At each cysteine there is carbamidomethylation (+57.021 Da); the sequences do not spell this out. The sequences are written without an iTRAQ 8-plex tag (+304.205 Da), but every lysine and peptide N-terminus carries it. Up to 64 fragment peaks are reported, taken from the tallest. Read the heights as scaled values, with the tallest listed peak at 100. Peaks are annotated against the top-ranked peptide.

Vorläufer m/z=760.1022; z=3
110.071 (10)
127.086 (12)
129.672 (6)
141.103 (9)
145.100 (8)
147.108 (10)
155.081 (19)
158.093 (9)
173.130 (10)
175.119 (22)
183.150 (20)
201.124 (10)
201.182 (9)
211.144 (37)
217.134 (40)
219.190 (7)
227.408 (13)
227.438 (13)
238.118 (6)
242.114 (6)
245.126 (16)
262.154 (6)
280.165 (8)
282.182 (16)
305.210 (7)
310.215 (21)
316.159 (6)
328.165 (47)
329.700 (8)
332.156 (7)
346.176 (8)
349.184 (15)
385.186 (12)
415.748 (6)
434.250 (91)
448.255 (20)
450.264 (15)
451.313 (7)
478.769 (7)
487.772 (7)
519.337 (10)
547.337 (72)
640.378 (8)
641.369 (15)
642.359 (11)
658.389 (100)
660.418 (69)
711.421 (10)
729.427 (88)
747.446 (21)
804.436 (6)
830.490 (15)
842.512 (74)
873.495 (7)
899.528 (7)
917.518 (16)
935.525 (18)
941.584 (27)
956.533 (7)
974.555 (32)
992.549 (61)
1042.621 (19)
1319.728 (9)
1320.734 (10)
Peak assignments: y1 +R 175.119 | y2 +S 262.154 | y3 +S 349.184 | y4 +V 448.255 | y6 +PL 658.389 | y6^2 329.700 | y7 +A 729.427 | y8 +L 842.512 | y9 +V 941.584 | y10 +T 1042.621 | b1 +E 434.250 | b2 +I 547.337 | b3 +L 660.418 | b4 +S 747.446 | b6 +TS 935.525 | b7 +G 992.549 | y1-NH3 158.093 | y2-NH3 245.126 | y3-NH3 332.156 | y6-H2O 640.378 | y6-NH3 641.369 | y7-H2O 711.421 | b5-H2O 830.490 | b6-H2O 917.518 | b7-H2O 974.555 | b10-H2O 1319.728 | a2 519.337 | internal GP-CO 127.086 | internal GP 155.081 | internal LS-CO 173.130 | internal PL-CO 183.150 | internal LS 201.124 | internal PL 211.144 | internal SGP 242.114 | internal LAP 282.182 | internal PLV 310.215 | internal PFT-H2O 328.165 | internal PFT 346.176 | b10-H2O 13C 1320.734
Candidate sequences: {"EILSTSGPFTVLAPLVSSR": "99%"}
Modifications: only the fixed ones; Backbone bonds with an ion: 15 of 18; Residues the ladder does not order: T5-S6, P8-F9, P14-L15

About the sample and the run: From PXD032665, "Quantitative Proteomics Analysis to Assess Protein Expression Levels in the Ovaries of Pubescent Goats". Biological source: Capra hircus. Digestion: trypsin. The measurements were made on Q Exactive HF.